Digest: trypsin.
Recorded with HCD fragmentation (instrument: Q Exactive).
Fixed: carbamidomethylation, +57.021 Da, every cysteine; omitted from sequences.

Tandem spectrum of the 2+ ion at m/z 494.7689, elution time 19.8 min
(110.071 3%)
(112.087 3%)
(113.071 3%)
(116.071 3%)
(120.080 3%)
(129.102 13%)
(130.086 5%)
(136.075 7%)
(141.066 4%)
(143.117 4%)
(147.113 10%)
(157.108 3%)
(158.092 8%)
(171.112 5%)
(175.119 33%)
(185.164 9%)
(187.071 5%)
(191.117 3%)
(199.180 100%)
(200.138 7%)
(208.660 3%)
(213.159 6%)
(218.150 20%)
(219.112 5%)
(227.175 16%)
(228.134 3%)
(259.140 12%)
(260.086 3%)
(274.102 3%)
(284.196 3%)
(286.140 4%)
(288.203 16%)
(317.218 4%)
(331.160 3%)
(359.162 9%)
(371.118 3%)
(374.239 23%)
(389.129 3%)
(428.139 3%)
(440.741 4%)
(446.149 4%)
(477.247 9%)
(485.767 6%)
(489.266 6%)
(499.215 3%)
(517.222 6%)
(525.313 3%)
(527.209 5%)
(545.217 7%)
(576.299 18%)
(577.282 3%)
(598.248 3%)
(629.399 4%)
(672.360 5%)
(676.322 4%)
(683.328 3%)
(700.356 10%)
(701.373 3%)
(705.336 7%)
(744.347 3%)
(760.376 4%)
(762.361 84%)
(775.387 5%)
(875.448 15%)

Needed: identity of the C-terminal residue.
Lysine, symbol K.

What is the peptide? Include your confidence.
LLGESDGVAK
Confidence: 0.99

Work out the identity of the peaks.
199.180 is a2; 762.361 is y8; 374.239 is y4; 218.150 is y2; 576.299 is y6; 227.175 is b2; 875.448 is y9; 129.102 is y1-18; 147.113 is y1; 200.138 is y2-18; 705.336 is y7; 489.266 is y5; 485.767 is precursor-18(2+); 130.086 is y1-17; 187.071 is int GE; 171.112 is int LG; 143.117 is int LG-28; 317.218 is y3; 284.196 is b3; 228.134 is int GVA; 389.129 is int GESD; 274.102 is int GES; 744.347 is y8-18; 260.086 is int SDG

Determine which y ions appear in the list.
y1, y2, y3, y4, y5, y6, y7, y8 and y9.

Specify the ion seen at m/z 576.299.
m/z 576.299 is labelled y6, which refers to the last 6 residues (SDGVAK), charge 1+.